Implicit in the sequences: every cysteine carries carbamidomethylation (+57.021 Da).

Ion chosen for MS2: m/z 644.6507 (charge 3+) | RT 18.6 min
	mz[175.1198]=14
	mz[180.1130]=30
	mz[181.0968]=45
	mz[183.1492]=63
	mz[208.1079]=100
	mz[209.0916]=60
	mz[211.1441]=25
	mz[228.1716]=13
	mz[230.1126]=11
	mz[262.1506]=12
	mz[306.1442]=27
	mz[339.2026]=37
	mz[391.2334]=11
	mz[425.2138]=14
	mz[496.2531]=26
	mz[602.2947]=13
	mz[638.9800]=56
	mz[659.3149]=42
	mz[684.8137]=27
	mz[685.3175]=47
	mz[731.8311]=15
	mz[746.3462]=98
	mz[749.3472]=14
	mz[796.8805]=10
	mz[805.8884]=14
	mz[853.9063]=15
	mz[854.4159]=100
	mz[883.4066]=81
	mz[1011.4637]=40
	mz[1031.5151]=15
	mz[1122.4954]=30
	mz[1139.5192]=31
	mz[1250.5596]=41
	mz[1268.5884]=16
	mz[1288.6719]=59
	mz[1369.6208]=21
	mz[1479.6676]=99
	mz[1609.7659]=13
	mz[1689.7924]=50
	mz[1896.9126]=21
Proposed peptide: QPPLQTQQQHSYAYSR
Reliability: confident, 99%
Modifications: none
Precursor error: +0.9 ppm
Share of listed intensity explained: 71%
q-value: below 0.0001
Observed mass: 1930.930 Da
Stretches of unproven order: Q1-P2, L4-Q5, T6-Q7
Interpreted peaks: 175.1198: y1+; 262.1506: y2+; 425.2138: y3+; 496.2531: y4+; 659.3149: y5+; 746.3462: y6+; 883.4066: y7+; 1011.4637: y8+; 1139.5192: y9+; 684.8137: y11++; 1609.7659: y13+; 853.9063: y14++; 1122.4954: y9-NH3+; 1250.5596: y10-NH3+; 1479.6676: y12-NH3+; 796.8805: y13-NH3++; 1689.7924: y14-NH3+; 208.1079: b2-H2O+; 209.0916: b2-NH3+; 306.1442: b3-NH3+; 1031.5151: b9-H2O+; 638.9800: p-NH3+++; 183.1492: PL-CO internal; 211.1441: PL internal; 230.1126: QT internal; 339.2026: PLQ internal

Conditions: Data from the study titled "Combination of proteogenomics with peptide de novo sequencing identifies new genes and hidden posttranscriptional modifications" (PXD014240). In terms of species, the sample is from Sordaria macrospora. Proteogenomics study refining the genome annotation of the model fungus Sordaria macrospora by combining database searches, six-frame translation and de novo peptide sequencing. Wild-type mycelium was grown in different media (BMM, CM, SWG) and for different times (2 to 7 days) to cover developmental and physiological states, including detection of A-to-I RNA editing events. The peptides come from proteins digested with trypsin.